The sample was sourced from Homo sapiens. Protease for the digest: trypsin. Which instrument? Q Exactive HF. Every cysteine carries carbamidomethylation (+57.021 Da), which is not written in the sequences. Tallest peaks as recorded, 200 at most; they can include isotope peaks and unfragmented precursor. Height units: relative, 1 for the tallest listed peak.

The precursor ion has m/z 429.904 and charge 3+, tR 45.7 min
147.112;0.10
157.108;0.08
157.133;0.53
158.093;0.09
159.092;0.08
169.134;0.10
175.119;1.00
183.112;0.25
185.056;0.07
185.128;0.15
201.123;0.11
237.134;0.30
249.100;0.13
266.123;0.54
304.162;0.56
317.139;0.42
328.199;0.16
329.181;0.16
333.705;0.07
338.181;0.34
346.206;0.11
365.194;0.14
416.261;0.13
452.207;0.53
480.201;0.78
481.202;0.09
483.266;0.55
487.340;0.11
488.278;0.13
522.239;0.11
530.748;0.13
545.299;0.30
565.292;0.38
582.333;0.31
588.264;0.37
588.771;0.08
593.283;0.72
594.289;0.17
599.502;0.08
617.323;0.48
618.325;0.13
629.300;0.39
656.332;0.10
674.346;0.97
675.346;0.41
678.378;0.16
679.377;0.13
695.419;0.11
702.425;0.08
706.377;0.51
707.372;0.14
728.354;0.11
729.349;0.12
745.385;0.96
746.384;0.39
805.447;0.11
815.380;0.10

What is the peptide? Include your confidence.
RCYLLVHQAK
Est. probability: 99%

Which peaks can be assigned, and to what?
y1 at 147.112 | y2-NH3 at 201.123 | b2 at 317.139 | y3-H2O at 328.199 | y3-NH3 at 329.181 | y3 at 346.206 | internal VHQ at 365.194 | a3 at 452.207 | b3 at 480.201 | b3 isotope at 481.202 | y4 at 483.266 | a4 at 565.292 | y5 at 582.333 | b4 at 593.283 | b4 isotope at 594.289 | a5 at 678.378 | a5 isotope at 679.377 | y6 at 695.419 | b5 at 706.377 | b6 at 805.447

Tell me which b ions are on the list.
b2, b3, b4, b5 and b6.

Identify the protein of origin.
RNA cytosine C(5)-methyltransferase NSUN2 (NSUN2, Q08J23), residues 220 to 229.

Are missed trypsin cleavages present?
Yes, 1: after R1.